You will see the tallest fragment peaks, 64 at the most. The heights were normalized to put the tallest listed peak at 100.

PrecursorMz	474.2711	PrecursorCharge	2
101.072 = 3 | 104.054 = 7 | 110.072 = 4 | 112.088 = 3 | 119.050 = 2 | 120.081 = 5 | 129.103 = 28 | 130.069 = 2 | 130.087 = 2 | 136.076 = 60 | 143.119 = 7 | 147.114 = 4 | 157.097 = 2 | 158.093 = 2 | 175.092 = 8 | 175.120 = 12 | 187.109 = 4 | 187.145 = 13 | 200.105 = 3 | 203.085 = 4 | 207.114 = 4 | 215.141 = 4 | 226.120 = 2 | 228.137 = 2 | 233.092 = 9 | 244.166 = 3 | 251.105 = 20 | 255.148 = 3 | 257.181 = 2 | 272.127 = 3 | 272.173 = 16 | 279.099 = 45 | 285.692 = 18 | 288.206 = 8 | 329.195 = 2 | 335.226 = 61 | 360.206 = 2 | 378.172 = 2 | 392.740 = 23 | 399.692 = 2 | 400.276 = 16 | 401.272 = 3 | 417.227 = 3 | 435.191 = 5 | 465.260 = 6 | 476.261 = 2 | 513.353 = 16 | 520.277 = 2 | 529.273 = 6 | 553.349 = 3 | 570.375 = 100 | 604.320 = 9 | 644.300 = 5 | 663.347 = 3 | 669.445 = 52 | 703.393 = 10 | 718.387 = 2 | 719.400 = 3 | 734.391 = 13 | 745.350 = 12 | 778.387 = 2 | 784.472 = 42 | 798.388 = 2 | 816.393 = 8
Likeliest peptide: YDVGLKPR
How sure: confident, 99%
Formula: C43H70N12O12
Matched intensity: 71%
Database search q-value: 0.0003
Observed mass: 946.528 Da
Matched peaks:
112.088	imm R-NH3
129.103	int. VG-CO
136.076	imm Y
157.097	int. VG
158.093	y1-NH3
175.120	y1
251.105	a2
255.148	y2-NH3
257.181	y4++
272.127	int. DVG
272.173	y2
279.099	b2
285.692	y5++
335.226	y6++
378.172	b3
392.740	y7++
435.191	b4
513.353	y4
553.349	y5-NH3
570.375	y5
669.445	y6
784.472	y7

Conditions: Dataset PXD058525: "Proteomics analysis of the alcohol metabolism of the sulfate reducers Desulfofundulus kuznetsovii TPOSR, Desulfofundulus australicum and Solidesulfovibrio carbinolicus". Sample details: material: cells; genotype: wild type; treatment: electron donor: methanol; dose: 20 mM; medium: sulfate basal medium with cobalt and vitamin B12; time: mid-exponential phase. The proteins had been digested by trypsin. Recorded with HCD fragmentation (instrument: Orbitrap Exploris 480).